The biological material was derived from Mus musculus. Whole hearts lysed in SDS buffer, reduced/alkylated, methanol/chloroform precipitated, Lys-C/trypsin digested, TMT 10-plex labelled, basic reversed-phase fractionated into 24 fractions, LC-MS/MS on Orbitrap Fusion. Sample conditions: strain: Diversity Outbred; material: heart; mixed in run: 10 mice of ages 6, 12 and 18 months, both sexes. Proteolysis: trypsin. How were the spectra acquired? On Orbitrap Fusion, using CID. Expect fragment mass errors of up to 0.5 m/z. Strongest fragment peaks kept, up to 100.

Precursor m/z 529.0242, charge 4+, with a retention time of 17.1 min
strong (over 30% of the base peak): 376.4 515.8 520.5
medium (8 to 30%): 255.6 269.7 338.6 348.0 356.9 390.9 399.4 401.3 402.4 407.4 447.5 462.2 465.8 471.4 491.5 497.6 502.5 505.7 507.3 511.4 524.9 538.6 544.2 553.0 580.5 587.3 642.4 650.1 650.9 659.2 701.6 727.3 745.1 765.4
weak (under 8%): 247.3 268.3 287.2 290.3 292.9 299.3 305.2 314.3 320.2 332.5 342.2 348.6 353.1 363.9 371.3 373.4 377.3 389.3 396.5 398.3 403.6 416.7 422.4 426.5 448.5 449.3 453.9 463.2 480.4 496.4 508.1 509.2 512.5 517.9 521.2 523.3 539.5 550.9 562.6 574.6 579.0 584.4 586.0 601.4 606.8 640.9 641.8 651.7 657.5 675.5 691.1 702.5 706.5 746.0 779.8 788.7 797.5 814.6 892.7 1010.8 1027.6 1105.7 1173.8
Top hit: (+229.16)-GNHSSTQYPDVNHAK(+229.16) - 99%
Modified residues: a TMT 6/10/11-plex tag on the N-terminus and a TMT 6/10/11-plex tag on K15 | Error: -3.6 ppm | Intensity explained: 46% | Cleavages seen: 11 of 14 | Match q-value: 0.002 | Protein: Malate dehydrogenase, cytoplasmic (Mdh1, P14152) | Species: Mus musculus
Peaks accounted for: 269.7 = b3^2 | 356.9 = b5^2 | 373.4 = a2 | 376.4 = y1 | 377.3 = y1 isotope | 399.4 = y5^2 | 401.3 = b2 | 407.4 = b6^2 | 447.5 = y2 | 448.5 = y2 isotope | 471.4 = b7^2 | 505.7 = y7^2 | 520.5 = b3-18 | 524.9 = precursor-18^4 | 553.0 = b8^2 | 584.4 = y3 | 587.3 = y8^2 | 650.1 = b10-18^2 | 659.2 = b10^2 | 701.6 = y10^2 | 745.1 = y11^2 | 765.4 = b12^2 | 797.5 = y5